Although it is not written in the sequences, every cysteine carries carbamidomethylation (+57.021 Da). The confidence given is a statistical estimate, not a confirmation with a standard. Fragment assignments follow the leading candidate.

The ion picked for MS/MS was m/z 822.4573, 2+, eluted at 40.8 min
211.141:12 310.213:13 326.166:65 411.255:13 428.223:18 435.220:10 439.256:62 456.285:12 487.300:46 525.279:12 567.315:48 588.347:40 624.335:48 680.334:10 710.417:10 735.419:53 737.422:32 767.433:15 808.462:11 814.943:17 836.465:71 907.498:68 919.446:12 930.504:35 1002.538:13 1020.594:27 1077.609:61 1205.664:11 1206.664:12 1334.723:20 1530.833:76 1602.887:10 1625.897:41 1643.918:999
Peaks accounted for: b3 310.213, b4 439.256, y4 487.300, b5 567.315, y5 588.347, b6 624.335, y6 735.419, b7 737.422, b8 808.462, y7 836.465, y8 907.498, y9 1020.594, y10 1077.609, y11 1205.664, y11 13C 1206.664, y14 1530.833, parent 1643.918
Likeliest peptide: IPVEQGLATFTALQR
Confidence in the match: 99%
Theoretical neutral mass: 1642.9043 Da; Precursor error: -2.6 ppm; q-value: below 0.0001; Protein: Acylamino-acid-releasing enzyme (CCNA_02065, A0A0H3C9P9); Residues: 641-655; Observed mass: 1642.900 Da

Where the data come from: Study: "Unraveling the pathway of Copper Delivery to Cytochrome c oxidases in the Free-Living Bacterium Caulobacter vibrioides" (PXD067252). Sample: Caulobacter vibrioides NA1000. Sample conditions: strain: NA1000; material: whole cells. The digesting enzyme was trypsin. Mass spectrometer used: timsTOF Pro.